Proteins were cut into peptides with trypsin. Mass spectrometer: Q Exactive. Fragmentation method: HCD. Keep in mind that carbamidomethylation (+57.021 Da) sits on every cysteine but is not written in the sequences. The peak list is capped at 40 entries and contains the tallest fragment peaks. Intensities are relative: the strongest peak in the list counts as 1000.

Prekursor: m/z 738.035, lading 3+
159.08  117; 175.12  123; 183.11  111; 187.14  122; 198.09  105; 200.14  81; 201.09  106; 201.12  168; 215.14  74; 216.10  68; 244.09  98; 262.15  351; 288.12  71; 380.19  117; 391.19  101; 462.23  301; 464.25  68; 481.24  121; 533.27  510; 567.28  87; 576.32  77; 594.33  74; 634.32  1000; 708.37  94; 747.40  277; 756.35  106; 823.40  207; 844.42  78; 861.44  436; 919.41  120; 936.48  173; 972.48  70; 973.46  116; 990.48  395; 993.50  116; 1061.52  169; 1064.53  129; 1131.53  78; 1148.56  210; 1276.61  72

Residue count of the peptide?
Its length is 21 residues.

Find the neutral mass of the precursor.
Take the m/z, subtract 1.00728, multiply what remains by 3, and you get 2211.083 Da.

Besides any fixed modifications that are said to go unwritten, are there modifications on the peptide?
Yes, deamidation on N7.

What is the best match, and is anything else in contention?
LEHTINN(+0.98)LGASAENLTAAESR, probability 95%; LEHTIN(+0.98)NLGASAENLTAAESR, probability 5%

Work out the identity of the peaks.
175.12 y(1)
262.15 y(2)
391.19 y(3)
462.23 y(4)
533.27 y(5)
634.32 y(6)
747.40 y(7)
861.44 y(8)
990.48 y(9)
1061.52 y(10)
1148.56 y(11)
1276.61 y(13)
380.19 b(3)
481.24 b(4)
594.33 b(5)
708.37 b(6)
823.40 b(7)
936.48 b(8)
993.50 b(9)
1064.53 b(10)
844.42 y(8)-NH3
972.48 y(9)-H2O
973.46 y(9)-NH3
1131.53 y(11)-NH3
567.28 b(11)-H2O++
215.14 a(2)
159.08 internal AS
198.09 internal GAS-H2O
201.09 internal AE
216.10 internal GAS
244.09 internal EN
288.12 internal SAE

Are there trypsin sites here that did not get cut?
No missed cleavages.

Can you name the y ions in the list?
y1, y2, y3, y4, y5, y6, y7, y8, y9, y10, y11 and y13.

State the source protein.
Flagellin (fla, L7VMT1, Thermoclostridium stercorarium), residues 352 to 372.